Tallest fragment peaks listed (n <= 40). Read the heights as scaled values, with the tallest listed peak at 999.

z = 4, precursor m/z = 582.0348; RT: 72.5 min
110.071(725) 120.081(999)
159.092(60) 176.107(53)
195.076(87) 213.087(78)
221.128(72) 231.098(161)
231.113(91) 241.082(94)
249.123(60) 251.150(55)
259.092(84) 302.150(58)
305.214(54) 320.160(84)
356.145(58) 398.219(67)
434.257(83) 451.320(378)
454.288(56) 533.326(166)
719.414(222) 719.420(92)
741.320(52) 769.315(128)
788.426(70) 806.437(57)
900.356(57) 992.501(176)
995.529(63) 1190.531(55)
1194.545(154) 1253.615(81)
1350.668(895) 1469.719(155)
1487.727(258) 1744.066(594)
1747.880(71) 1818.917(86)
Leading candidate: EEFTAFLHPEEFEHMK(tmtpro)
Reliability: firm
PTMs: a TMTpro tag on K16; Molecular formula: C101[13C]7H154N22[15N]2O31S; Theoretical neutral mass: 2324.1108 Da; Precursor error: -0.3 ppm; Matched intensity: 71%; Taxon: Rattus norvegicus; Neutral mass: 2324.110 Da
Annotation:
F immonium	120.081
y8	1350.668
H immonium	110.071
y1	451.320
y9	1487.727
a2	231.098
y9-H2O	1469.719
PEEFEH internal	769.315
b2-H2O	241.082
y3	719.420
FT-H2O internal	231.113
y12	1818.917
FTA internal	320.160
b2	259.092
y7	1253.615
FT-CO internal	221.128
y11	1747.880
FLH internal	398.219
y5	995.529
FT internal	249.123
PEE internal	356.145
FTA-H2O internal	302.150
LH internal	251.150
intact tag	305.214

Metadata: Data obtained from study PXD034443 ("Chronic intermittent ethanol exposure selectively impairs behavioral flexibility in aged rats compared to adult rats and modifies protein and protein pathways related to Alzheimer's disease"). The sample was prepared from Rattus norvegicus. The sample: material: hippocampus; time: young adult (8 weeks old at start); tmt mix: ethanol gavage and water gavage rats; fraction: 14. enzyme=trypsin. Instrument of acquisition: Q Exactive HF.